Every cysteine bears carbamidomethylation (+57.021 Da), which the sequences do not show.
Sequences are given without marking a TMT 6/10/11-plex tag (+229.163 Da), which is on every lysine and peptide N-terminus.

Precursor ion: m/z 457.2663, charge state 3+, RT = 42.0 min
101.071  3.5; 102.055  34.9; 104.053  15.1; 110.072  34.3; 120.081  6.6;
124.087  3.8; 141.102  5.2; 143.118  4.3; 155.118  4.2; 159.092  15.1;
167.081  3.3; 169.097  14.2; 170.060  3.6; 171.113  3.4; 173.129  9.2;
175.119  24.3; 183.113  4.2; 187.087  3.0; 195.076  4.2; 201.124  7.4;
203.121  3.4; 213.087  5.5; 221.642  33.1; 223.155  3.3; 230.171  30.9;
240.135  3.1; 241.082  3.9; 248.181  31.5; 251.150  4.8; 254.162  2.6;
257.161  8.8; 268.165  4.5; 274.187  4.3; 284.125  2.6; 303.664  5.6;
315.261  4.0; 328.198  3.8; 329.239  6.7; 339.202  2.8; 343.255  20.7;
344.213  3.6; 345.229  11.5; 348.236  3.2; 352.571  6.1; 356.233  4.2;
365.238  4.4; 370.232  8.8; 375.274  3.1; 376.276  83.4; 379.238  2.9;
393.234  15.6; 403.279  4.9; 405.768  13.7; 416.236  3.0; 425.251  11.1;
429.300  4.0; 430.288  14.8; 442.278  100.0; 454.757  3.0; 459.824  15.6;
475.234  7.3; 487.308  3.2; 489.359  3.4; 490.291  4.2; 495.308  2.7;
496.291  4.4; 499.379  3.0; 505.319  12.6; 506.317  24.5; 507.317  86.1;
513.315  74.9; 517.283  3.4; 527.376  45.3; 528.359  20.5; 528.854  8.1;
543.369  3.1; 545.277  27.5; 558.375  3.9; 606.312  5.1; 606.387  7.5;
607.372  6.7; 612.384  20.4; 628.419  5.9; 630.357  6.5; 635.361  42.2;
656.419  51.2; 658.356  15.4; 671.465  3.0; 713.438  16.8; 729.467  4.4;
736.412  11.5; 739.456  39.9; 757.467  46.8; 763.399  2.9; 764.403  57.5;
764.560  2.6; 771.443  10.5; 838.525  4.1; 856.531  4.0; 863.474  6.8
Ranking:
1) YLEEVMK [0.99]
PTMs: only the fixed ones
Theoretical neutral mass: 1368.7729 Da
Mass error: +3.1 ppm
Cleavages seen: 6 of 6
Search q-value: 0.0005
From protein: Phosphoacetylglucosamine mutase (Pgm3, A6I1U8)
Precursor neutral mass: 1368.777 Da
Peak assignments: {"102.055": "immonium E", "104.053": "immonium M", "230.171": "tag ion", "254.162": "y2(2+)", "365.238": "a1", "376.276": "y1", "393.234": "b1", "490.291": "y2-NH3", "506.317": "b2", "507.317": "y2", "606.387": "y3", "607.372": "a3", "635.361": "b3", "736.412": "a4", "764.403": "b4", "863.474": "b5"}

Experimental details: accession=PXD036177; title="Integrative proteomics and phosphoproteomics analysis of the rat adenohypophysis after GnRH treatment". Biological source: Rattus norvegicus. enzyme=trypsin. Fragmentation was carried out by HCD, with Q Exactive HF as the instrument.